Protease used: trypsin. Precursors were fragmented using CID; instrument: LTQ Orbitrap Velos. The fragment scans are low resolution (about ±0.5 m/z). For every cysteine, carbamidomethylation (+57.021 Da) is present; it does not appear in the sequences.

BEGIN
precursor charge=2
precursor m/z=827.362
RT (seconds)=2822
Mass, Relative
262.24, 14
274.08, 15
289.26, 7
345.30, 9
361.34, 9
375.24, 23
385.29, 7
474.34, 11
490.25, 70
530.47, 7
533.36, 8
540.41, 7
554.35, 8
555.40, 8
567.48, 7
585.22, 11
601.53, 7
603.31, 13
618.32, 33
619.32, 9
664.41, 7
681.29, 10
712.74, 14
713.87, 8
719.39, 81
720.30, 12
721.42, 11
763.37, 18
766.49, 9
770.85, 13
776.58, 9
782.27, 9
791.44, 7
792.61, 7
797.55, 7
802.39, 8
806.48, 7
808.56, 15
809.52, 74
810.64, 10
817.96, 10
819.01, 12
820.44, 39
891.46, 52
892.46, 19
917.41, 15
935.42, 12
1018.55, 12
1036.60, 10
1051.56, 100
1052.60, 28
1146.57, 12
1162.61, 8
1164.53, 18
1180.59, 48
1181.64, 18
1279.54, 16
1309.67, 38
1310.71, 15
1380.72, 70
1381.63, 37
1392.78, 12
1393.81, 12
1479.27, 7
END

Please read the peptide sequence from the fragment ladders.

The neutral mass calculated from the precursor m/z 827.362 and charge 2+ is 1652.709 Da.

The y ions, taken from the C-terminus, build up from water plus a proton (19.018):
y2 262.24: +243.22 = a gap consistent with D + K/Q, or E + N, or G + W, or R + S
y3 375.24: +113.00 = L/I
y4 490.25: +115.01 = D
y5 618.32: +128.07 = K/Q
y6 719.39: +101.07 = T
y7 820.44: +101.05 = T
y8 891.46: +71.02 = A
y9 1051.56: +160.10 = C(+57.02)
y10 1180.59: +129.03 = E
y11 1309.67: +129.08 = E
y12 1380.72: +71.05 = A
Going from the last y ion to the whole peptide (MH+): 273.00 = a gap consistent with C(+57.02) + L/I, or S + W

In the b series, reading runs from the N-terminus and begins at a proton (1.007):
b2 274.08: +273.07 = a gap consistent with C(+57.02) + L/I, or S + W
b3 345.30: +71.22 = A
b4 474.34: +129.04 = E
b5 603.31: +128.97 = E
b6 763.37: +160.06 = C(+57.02)
b8 935.42: +172.05 = a gap consistent with A + T, or D + G
b9 1036.60: +101.18 = T
b10 1164.53: +127.93 = K/Q
b11 1279.54: +115.01 = D
Step from the final b ion to the whole peptide (MH+ - H2O): 356.17 = a stretch that the mass alone does not identify

So far the sequence reads [273.07 Da]AEECATT(K/Q)DL[243.22 Da], with masses in place of the unread parts. Read L as L or I.

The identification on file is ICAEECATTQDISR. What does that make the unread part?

Gap 273.07 -> IC(+57.02) (273.115)
Gap 243.22 -> SR (243.133)
Its calculated mass is 1652.713 Da, and the precursor gives 1652.709.

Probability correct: 99%
Peak assignments: y2+ at 262.24, y3+ at 375.24, y4+ at 490.25, y5+ at 618.32, y6+ at 719.39, y7+ at 820.44, y8+ at 891.46, y9+ at 1051.56, y10+ at 1180.59, y11+ at 1309.67, y12+ at 1380.72, y13++ at 770.85, b2+ at 274.08, b3+ at 345.30, b4+ at 474.34, b5+ at 603.31, b6+ at 763.37, b8+ at 935.42, b9+ at 1036.60, b10+ at 1164.53, b11+ at 1279.54, y10-H2O+ at 1162.61, b5-H2O+ at 585.22, b8-H2O+ at 917.41, b10-H2O+ at 1146.57, a7+ at 806.48, y5+ isotope at 619.32, y6+ isotope at 720.30, y8+ isotope at 892.46, y9+ isotope at 1052.60, y10+ isotope at 1181.64, y11+ isotope at 1310.71, y12+ isotope at 1381.63